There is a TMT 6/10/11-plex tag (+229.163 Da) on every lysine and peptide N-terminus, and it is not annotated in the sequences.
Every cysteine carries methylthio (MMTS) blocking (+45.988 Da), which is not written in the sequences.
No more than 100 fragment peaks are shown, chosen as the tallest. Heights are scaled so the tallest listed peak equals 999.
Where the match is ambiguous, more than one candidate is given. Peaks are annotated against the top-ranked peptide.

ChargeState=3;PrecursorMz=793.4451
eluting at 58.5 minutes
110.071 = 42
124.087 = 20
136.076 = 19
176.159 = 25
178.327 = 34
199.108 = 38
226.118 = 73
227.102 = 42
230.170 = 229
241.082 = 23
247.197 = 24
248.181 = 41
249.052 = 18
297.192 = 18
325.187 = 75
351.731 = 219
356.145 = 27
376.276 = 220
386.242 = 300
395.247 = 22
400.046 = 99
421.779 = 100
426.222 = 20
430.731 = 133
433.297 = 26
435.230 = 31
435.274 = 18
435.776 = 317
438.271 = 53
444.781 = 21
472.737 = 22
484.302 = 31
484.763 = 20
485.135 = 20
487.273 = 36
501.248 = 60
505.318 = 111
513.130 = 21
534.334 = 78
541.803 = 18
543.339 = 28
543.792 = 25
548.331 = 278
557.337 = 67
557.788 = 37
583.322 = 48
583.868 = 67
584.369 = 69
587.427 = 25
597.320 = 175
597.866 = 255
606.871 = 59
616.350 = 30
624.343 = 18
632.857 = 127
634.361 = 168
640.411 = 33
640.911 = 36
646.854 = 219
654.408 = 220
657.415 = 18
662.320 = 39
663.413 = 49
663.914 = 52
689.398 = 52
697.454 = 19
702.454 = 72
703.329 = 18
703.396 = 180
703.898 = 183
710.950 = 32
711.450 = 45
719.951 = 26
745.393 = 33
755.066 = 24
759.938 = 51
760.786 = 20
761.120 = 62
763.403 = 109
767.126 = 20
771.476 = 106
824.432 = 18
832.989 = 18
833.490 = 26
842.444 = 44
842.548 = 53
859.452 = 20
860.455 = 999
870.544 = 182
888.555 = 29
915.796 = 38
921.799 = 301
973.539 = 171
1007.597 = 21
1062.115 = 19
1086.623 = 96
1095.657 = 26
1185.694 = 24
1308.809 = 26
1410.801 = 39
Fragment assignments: y1 +K 376.276, y2 +E 505.318, y3 +E 634.361, y4 +E 763.403, y5 +P 860.455, y5++ 430.731, y6 +L 973.539, y6++ 487.273, y7 +L 1086.623, y8 +V 1185.694, y10 +PQ 1410.801, b1 +K 587.427, b2 +D 702.454, b2++ 351.731, b3++ +S(+79.97) 435.230, b4++ +V 484.763, b6++ +PQ 597.320, b7++ +V 646.854, b8++ +L 703.396, b9++ +L 759.938, y3-H2O 616.350, y4-H2O 745.393, y5-H2O 842.444, b3-H3PO4 771.476, b3-H3PO4++ 386.242, b3-H2O++ 426.222, b4-H3PO4 870.544, b4-H3PO4++ 435.776, b5-H3PO4++ 484.302, b6-H3PO4 1095.657, b6-H3PO4++ 548.331, b7-H3PO4++ 597.866, b8-H3PO4++ 654.408, b9-H3PO4++ 710.950, precursor-H3PO4+++ 760.786, int PE-CO 199.108, int PQ 226.118, int PE 227.102, int VPQ 325.187, int PEE 356.145, int PQVL 438.271, tag ion 230.170, b8++ isotope 703.898, b9-H3PO4++ isotope 711.450
Peptide: KDS(+79.97)VPQVLLPEEEK (0.99)
Modified residues: phosphorylation on S3; Calculated mass: 2377.3114 Da; Mass error: +0.9 ppm; Bonds covered: 12 of 13; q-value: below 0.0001; Protein: Rho guanine nucleotide exchange factor 6 (Arhgef6, Q8K4I3); Residues whose order the peaks leave open: P5-Q6

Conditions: Biological source: Mus musculus. Sample details: strain: C57BL/6J; material: quadriceps muscle; extract: TiO2 phosphopeptide enrichment (acetyl-lysine flow-through); sex: male; mixed groups: young, aged, aged + Corylin, pooled reference. Digestion enzyme: trypsin. These spectra were measured on Orbitrap Fusion Lumos.